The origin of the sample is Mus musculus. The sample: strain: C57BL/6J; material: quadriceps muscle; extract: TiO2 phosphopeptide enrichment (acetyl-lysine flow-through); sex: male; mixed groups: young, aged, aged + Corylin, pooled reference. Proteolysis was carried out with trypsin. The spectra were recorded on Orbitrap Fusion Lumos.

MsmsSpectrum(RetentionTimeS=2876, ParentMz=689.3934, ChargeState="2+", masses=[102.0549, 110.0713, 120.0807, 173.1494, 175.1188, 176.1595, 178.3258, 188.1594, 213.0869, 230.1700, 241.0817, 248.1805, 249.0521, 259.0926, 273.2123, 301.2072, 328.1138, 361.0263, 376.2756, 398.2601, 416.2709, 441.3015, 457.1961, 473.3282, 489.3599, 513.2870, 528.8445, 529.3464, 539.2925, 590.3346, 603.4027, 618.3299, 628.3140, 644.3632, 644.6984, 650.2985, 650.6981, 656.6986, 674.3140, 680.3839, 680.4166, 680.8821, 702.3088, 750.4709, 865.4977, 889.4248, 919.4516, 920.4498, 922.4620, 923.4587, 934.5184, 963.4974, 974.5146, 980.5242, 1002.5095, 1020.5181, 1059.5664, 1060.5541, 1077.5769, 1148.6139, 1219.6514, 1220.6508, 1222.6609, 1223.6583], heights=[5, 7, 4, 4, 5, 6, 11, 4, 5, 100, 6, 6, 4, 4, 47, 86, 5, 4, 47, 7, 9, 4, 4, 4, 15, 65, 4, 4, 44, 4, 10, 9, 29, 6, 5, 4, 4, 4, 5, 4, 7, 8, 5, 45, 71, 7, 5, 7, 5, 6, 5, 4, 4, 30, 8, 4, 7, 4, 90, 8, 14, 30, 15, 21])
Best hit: (tmt)-APN(deam)DFNLK(tmt)
ID confidence: 99%
Mods: a TMT 6/10/11-plex tag on the N-terminus, deamidation on N3 and a TMT 6/10/11-plex tag on K8
Calculated monoisotopic mass: 1376.7706 Da
Share of listed intensity explained: 74%
Bond coverage: 7 of 7
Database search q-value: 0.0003
Neutral mass: 1376.772 Da
Matched peaks: F immonium 120.08, int. PN(deam) 213.09, tag ion 230.17, a1 273.21, b1 301.21, int. PN(deam)D 328.11, y1 376.28, b2 398.26, y2 489.36, b3 513.29, y7++ 539.29, y3 603.40, b4 628.31, precursor-H2O++ 680.38, precursor-NH3++ 680.88, int. PN(deam)DFNL 702.31, y4 750.47, y5 865.50, b6 889.42, y6-NH3 963.50, a7 974.51, y6 980.52, b7 1002.51, y7-H2O 1059.57, y7-NH3 1060.55, y7 1077.58